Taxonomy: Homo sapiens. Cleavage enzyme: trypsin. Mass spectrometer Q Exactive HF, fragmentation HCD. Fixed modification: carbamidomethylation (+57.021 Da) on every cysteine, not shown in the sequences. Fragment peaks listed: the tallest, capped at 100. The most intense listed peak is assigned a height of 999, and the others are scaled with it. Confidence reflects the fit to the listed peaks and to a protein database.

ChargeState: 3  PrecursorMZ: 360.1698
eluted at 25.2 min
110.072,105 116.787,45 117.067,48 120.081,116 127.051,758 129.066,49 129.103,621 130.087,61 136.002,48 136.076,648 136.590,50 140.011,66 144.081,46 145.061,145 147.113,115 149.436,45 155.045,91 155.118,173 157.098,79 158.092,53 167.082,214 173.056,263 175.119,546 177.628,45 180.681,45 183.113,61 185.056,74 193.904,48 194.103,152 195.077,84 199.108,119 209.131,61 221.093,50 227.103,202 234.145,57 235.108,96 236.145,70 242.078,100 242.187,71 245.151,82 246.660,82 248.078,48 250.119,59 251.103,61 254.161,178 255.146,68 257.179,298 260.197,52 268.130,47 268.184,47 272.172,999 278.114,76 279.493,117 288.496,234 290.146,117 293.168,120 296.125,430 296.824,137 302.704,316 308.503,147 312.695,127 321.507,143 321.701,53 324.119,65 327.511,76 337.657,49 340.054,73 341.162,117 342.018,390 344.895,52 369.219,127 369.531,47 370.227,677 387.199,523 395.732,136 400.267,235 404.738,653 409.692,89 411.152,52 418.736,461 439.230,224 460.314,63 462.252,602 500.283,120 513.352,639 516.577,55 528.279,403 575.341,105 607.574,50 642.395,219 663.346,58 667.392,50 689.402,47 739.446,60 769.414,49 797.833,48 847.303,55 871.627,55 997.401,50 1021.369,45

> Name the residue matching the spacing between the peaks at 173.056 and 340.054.
The separation is 166.998, consistent with serine (S) with phosphorylation at residue mass 166.998.

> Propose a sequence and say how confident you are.
GDS[+79.9663]PELKPR (prob. 99%)

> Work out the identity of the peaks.
136.590 = y2^2+, 145.061 = a2, 155.045 = b2-H2O, 158.092 = y1-NH3, 173.056 = b2, 175.119 = y1, 242.078 = b3-H3PO4, 254.161 = y2-H2O, 255.146 = y2-NH3, 257.179 = y4^2+, 272.172 = y2, 312.695 = y5-H2O^2+, 321.701 = y5^2+, 327.511 = p-H3PO4^3+, 340.054 = b3, 341.162 = y8^3+, 370.227 = y6^2+, 400.267 = y3, 404.738 = y7-H3PO4^2+, 462.252 = y8-H3PO4^2+, 513.352 = y4, 642.395 = y5, 739.446 = y6